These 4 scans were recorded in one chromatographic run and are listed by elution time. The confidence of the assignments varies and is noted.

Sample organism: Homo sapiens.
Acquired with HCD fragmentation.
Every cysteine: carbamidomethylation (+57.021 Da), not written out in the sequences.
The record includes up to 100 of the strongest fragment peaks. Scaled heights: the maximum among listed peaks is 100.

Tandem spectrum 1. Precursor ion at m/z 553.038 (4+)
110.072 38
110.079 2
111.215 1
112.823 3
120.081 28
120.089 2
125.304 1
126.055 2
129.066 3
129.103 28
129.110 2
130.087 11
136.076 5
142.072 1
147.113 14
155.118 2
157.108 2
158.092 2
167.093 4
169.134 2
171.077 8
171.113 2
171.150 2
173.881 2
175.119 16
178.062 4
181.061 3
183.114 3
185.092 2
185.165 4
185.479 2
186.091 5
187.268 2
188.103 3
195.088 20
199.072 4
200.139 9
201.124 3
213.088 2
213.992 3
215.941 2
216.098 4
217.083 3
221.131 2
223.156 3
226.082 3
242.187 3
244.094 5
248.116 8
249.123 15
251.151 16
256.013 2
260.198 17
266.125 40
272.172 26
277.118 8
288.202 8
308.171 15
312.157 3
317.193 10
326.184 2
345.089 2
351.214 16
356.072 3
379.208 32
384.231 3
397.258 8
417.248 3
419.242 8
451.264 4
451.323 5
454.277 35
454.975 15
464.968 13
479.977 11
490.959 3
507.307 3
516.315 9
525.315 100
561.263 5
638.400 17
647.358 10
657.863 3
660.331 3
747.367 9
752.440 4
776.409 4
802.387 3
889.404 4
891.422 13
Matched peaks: 147.113 = y1 | 260.198 = y2 | 397.258 = y3 | 454.277 = y4 | 525.315 = y5 | 638.400 = y6 | 752.440 = y7 | 129.103 = y1-H2O | 130.087 = y1-NH3 | 242.187 = y2-H2O | 201.124 = a2 | 266.125 = int(AGH) | 308.171 = int(GHL) | 379.208 = int(IAGH) | 110.072 = imm H
Possible identities:
1) LN(+0.98)EEQRKRLCENIAGHLK 65%
2) LNEEQ(+0.98)RKRLCENIAGHLK 10%
3) LNEEQRKRLCENIAGHLK at M+1 10%
Observed mass: 2208.123 Da

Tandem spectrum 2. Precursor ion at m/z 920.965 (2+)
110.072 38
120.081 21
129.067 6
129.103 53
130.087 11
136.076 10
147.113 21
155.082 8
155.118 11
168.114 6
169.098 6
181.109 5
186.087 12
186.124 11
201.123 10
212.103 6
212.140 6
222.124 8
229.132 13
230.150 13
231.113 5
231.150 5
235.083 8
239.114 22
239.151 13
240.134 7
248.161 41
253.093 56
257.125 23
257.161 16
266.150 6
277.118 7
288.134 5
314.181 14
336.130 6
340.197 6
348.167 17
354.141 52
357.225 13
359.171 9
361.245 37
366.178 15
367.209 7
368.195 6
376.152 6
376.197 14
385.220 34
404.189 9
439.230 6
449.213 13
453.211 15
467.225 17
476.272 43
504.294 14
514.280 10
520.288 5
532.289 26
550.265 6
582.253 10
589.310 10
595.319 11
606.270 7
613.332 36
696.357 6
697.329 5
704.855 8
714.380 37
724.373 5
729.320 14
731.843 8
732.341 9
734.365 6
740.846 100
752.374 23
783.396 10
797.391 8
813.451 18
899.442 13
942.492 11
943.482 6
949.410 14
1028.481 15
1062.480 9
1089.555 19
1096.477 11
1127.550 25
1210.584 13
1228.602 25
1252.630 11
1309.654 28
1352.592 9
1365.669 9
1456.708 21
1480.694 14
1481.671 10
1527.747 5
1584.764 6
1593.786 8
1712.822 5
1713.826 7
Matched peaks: 147.113 = y1 | 248.161 = y2 | 361.245 = y3 | 476.272 = y4 | 613.332 = y5 | 714.380 = y6 | 813.451 = y7 | 942.492 = y8 | 1089.555 = y9 | 1252.630 = y10 | 1309.654 = y11 | 1456.708 = y12 | 1527.747 = y13 | 1584.764 = y14 | 1712.822 = y16 | 186.124 = b2 | 257.161 = b3 | 314.181 = b4 | 385.220 = b5 | 532.289 = b6 | 589.310 = b7 | 752.374 = b8 | 899.442 = b9 | 1028.481 = b10 | 1127.550 = b11 | 1228.602 = b12 | 1365.669 = b13 | 1480.694 = b14 | 740.846 = b14^2 | 1593.786 = b15 | 797.391 = b15^2 | 129.103 = y1-H2O | 130.087 = y1-NH3 | 230.150 = y2-H2O | 595.319 = y5-H2O | 168.114 = b2-H2O | 169.098 = b2-NH3 | 239.151 = b3-H2O | 240.134 = b3-NH3 | 367.209 = b5-H2O | 368.195 = b5-NH3 | 514.280 = b6-H2O | 734.365 = b8-H2O | 1210.584 = b12-H2O | 731.843 = b14-H2O^2 | 732.341 = b14-NH3^2 | 357.225 = a5 | 504.294 = a6 | 129.067 = int(GA) | 186.087 = int(GAG) | 201.123 = int(VT) | 239.114 = int(TH) | 253.093 = int(HD) | 257.125 = int(GAGA) | 277.118 = int(FE) | 336.130 = int(THD-H2O) | 354.141 = int(THD) | 366.178 = int(HDI) | 453.211 = int(VTHD) | 467.225 = int(EVTH) | 110.072 = imm H | 120.081 = imm F | 136.076 = imm Y | 1713.826 = y16+i
Possible identities:
1) KGAGAFGYFEVTHDITK 99%
Chemical formula: C85H125N21O25
Observed mass: 1839.915 Da

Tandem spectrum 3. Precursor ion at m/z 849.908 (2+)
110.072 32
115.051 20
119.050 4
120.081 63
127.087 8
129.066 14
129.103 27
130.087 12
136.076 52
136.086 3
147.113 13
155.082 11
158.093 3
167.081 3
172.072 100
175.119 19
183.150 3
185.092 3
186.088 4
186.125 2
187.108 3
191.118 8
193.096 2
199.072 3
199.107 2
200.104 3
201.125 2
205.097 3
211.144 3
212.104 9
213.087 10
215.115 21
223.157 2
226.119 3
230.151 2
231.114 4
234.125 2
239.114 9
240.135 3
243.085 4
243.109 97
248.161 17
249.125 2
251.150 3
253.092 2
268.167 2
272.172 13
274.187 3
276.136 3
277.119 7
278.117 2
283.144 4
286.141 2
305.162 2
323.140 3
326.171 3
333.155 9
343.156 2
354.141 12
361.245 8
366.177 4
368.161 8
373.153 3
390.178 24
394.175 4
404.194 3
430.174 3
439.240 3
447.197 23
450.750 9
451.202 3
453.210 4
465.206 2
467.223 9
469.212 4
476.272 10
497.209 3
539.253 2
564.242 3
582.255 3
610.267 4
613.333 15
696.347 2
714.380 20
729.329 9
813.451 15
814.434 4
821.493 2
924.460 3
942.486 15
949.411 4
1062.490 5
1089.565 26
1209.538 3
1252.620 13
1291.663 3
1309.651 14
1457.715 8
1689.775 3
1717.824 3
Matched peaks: 147.113 = y1 | 248.161 = y2 | 361.245 = y3 | 476.272 = y4 | 613.333 = y5 | 714.380 = y6 | 813.451 = y7 | 942.486 = y8 | 1089.565 = y9 | 1252.620 = y10 | 1309.651 = y11 | 115.051 = b1 | 172.072 = b2 | 243.109 = b3 | 390.178 = b4 | 447.197 = b5 | 610.267 = b6 | 129.103 = y1-H2O | 130.087 = y1-NH3 | 230.151 = y2-H2O | 215.115 = a3 | 129.066 = int(GA) | 201.125 = int(VT) | 205.097 = int(FG) | 239.114 = int(TH) | 249.125 = int(FE-CO) | 253.092 = int(HD) | 276.136 = int(GAF) | 277.119 = int(FE) | 333.155 = int(GAFG) | 354.141 = int(THD) | 366.177 = int(HDI) | 368.161 = int(FGY) | 453.210 = int(VTHD) | 467.223 = int(EVTH) | 539.253 = int(YFEV) | 110.072 = imm H | 120.081 = imm F | 136.076 = imm Y
Possible identities:
1) (+43.01)-AGAFGYFEVTHDITK 99%
Chemical formula: C78H111N19O24
Observed mass: 1697.801 Da

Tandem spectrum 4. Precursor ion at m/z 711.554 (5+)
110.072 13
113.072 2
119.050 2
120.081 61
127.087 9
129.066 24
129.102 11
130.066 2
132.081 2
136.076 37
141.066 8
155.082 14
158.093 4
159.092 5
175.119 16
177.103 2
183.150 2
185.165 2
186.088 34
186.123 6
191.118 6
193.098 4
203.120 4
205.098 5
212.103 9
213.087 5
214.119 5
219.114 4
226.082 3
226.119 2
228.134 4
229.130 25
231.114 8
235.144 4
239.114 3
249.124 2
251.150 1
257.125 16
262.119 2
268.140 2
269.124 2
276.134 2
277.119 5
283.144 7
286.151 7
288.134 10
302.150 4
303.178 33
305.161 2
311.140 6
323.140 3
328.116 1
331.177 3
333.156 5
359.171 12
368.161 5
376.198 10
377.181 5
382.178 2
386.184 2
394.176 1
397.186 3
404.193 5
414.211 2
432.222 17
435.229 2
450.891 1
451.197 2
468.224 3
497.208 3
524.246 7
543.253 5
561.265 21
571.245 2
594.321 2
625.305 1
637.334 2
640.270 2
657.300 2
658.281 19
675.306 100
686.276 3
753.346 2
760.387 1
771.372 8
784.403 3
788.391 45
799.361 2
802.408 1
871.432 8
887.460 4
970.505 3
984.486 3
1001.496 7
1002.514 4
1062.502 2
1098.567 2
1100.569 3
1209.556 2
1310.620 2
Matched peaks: 175.119 = y1 | 303.178 = y2 | 432.222 = y3 | 561.265 = y4 | 675.306 = y5 | 788.391 = y6 | 887.460 = y7 | 1001.496 = y8 | 1100.569 = y9 | 158.093 = y1-NH3 | 286.151 = y2-NH3 | 414.211 = y3-H2O | 543.253 = y4-H2O | 657.300 = y5-H2O | 658.281 = y5-NH3 | 771.372 = y6-NH3 | 386.184 = y6-NH3^2 | 435.229 = y7-H2O^2 | 186.088 = int(AN) | 186.123 = int(NV-CO) | 191.118 = int(AF-CO) | 214.119 = int(NV) | 219.114 = int(AF) | 228.134 = int(QV) | 262.119 = int(FN) | 283.144 = int(FY-CO) | 311.140 = int(FY) | 377.181 = int(YVN) | 382.178 = int(AFY) | 120.081 = imm F | 136.076 = imm Y
Possible identities:
1) GEVRRFNTANDDNVTQVRAFYVNVLNEEQR 90%
Chemical formula: C151H237N49O51
Observed mass: 3552.734 Da